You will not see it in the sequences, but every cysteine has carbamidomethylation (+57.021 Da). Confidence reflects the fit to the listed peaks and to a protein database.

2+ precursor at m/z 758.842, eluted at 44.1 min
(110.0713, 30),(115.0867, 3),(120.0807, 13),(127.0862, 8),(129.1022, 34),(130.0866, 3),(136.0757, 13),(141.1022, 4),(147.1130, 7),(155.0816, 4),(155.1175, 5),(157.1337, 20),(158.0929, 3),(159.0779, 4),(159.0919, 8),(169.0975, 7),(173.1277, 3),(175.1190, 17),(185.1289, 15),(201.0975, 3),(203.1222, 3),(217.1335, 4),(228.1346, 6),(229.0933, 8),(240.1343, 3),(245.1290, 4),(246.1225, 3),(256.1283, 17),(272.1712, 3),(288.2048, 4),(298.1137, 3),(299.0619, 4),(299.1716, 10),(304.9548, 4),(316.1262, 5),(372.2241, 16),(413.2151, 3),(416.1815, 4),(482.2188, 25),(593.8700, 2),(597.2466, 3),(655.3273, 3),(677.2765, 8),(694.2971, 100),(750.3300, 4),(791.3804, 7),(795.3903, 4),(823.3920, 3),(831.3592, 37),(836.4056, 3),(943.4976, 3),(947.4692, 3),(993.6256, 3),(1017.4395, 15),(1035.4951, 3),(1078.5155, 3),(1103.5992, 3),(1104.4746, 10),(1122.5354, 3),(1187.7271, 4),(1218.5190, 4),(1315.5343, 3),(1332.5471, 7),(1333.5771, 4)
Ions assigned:
y1+ 175.1190
y3+ 482.2188
y4+ 597.2466
y5+ 694.2971
y6+ 831.3592
y6++ 416.1815
y7+ 1017.4395
y8+ 1104.4746
y9+ 1218.5190
y10+ 1332.5471
b2+ 185.1289
b3+ 299.1716
b4+ 413.2151
b7+ 823.3920
y1-NH3+ 158.0929
y5-NH3+ 677.2765
y10-NH3+ 1315.5343
a2+ 157.1337
a7+ 795.3903
precursor-NH3++ 750.3300
NN-CO internal 201.0975
LN internal 228.1346
NN internal 229.0933
NNS-H2O internal 298.1137
NNS internal 316.1262
immonium H 110.0713
immonium F 120.0807
immonium W 159.0919
Assignment: ALNNSWHPDCFR
Estimated confidence: very high, 99%
Formula: C66H93N21O19S
Cleavages seen: 9 of 11
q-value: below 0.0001
Species: Dreissena polymorpha
Order not shown by the fragments: A1-L2, C10-F11

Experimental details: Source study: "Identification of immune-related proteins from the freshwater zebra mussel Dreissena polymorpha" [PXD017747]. Biological source: Dreissena polymorpha. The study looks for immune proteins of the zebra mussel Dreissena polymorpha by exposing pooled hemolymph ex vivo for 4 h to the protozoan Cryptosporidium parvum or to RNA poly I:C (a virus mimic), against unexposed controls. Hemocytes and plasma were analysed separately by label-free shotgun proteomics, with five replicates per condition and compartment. Peptides were generated by digestion with trypsin. Spectra were acquired on Q Exactive HF.